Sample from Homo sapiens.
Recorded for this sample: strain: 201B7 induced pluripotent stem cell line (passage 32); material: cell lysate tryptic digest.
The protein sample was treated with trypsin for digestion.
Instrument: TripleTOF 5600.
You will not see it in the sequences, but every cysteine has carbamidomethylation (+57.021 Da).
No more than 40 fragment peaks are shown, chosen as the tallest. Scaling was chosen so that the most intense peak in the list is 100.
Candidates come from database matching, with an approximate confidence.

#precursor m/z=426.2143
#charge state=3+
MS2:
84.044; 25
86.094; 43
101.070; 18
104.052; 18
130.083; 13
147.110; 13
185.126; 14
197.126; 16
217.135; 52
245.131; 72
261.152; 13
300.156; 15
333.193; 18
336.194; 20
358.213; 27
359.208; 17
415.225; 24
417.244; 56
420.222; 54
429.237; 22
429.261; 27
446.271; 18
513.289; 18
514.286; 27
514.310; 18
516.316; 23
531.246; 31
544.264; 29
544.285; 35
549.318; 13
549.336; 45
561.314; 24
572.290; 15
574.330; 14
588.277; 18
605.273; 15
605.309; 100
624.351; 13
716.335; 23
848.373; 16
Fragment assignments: 84.044 is imm Q-NH3, 86.094 is imm L/I, 101.070 is imm Q, 104.052 is imm M, 147.110 is y1, 185.126 is int(LA), 217.135 is a2, 245.131 is b2, 300.156 is int(LAD), 333.193 is y2, 358.213 is b3, 420.222 is y3, 429.261 is b4, 531.246 is y4-NH3, 544.285 is b5, 588.277 is y5-NH3, 605.309 is y5, 716.335 is y6-NH3
Potential peptides: {"MLLADQGQSWK": 0.99}
Mods: none
Molecular formula: C56H89N15O17S
Calculated monoisotopic mass: 1275.6282 Da
Precursor mass error: -5.5 ppm
Explained intensity: 56%
Backbone bonds with an ion: 8 of 10
Source protein: Glutathione S-transferase P (GSTP1, P09211)
Location: 20-30
Neutral mass: 1275.621 Da